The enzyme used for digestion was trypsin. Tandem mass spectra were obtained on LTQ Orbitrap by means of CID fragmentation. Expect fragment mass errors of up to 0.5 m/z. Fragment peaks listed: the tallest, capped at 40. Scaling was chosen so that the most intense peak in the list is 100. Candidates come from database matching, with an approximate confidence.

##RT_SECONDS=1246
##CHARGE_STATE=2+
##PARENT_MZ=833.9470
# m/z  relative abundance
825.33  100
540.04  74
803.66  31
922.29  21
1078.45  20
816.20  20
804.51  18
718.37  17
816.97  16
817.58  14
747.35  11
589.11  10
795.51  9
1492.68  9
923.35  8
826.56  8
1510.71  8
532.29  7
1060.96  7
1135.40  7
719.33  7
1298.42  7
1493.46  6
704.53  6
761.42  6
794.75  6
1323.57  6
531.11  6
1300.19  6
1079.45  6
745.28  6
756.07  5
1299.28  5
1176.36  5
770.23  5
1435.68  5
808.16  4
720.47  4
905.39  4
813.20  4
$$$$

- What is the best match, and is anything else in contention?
  KVVFDRGGYLYHGR (prob. 99%)

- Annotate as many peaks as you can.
  - y9++, 540.04
- y8, 922.29
- y9, 1078.45
- b12++, 718.37
- b5, 589.11
- b13, 1492.68
- y8 13C, 923.35
- y4, 532.29
- b10, 1135.40
- b11, 1298.42
- y11-NH3, 1323.57
- y9 13C, 1079.45
- b6, 745.28
- b11 13C, 1299.28
- y10-NH3, 1176.36
- b12, 1435.68
- y6, 808.16
- y8-NH3, 905.39

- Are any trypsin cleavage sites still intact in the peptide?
  Number missed: 2, directly after K1 and R6.

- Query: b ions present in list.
  b5, b6, b10, b11, b12 and b13.